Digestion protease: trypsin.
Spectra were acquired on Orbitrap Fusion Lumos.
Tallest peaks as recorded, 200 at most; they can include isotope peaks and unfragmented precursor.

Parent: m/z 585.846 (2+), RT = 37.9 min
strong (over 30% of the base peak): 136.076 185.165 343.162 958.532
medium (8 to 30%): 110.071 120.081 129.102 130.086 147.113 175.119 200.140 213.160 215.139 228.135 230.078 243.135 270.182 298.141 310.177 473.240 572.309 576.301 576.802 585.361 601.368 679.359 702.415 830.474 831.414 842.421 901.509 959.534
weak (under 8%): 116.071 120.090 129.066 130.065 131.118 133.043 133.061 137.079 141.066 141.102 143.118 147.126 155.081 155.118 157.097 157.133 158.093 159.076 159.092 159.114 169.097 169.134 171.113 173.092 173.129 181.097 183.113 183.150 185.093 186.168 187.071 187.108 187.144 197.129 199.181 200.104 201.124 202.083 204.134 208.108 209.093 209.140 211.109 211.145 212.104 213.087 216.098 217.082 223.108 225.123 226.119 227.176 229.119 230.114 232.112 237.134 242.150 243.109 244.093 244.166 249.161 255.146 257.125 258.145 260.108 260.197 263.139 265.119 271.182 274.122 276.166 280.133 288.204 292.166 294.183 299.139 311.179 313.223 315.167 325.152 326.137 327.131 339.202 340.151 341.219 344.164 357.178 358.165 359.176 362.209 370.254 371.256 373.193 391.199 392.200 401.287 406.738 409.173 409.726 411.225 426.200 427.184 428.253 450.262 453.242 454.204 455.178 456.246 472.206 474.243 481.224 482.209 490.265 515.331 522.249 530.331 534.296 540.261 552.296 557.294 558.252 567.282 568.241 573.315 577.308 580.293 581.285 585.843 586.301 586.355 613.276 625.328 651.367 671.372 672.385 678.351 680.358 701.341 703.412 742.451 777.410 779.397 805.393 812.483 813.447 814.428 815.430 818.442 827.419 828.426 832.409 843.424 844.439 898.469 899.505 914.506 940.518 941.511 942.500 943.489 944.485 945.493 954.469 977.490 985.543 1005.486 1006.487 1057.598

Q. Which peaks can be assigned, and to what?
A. 158.093 is y1-NH3; 175.119 is y1; 185.165 is a2; 186.168 is a2 isotope; 213.160 is b2; 228.135 is int VGA; 257.125 is int GAQ; 270.182 is b3; 288.204 is y2; 313.223 is a4; 341.219 is b4; 401.287 is y3; 406.738 is y7-H2O++; 530.331 is y4; 585.843 is p++; 601.368 is y5; 702.415 is y6; 703.412 is y6 isotope; 813.447 is y7-NH3; 830.474 is y7; 901.509 is y8; 940.518 is y9-H2O; 941.511 is y9-NH3; 958.532 is y9; 959.534 is y9 isotope; 1057.598 is y10

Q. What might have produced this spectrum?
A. LVGAQTAELIR, confident

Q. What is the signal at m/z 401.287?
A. m/z 401.287 is labelled y3, which refers to the last 3 residues (LIR), charge 1+.

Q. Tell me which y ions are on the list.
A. y1, y2, y3, y4, y5, y6, y7, y8, y9 and y10.

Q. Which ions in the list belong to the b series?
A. b2, b3 and b4.

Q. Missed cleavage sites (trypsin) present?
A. Missed sites: 0.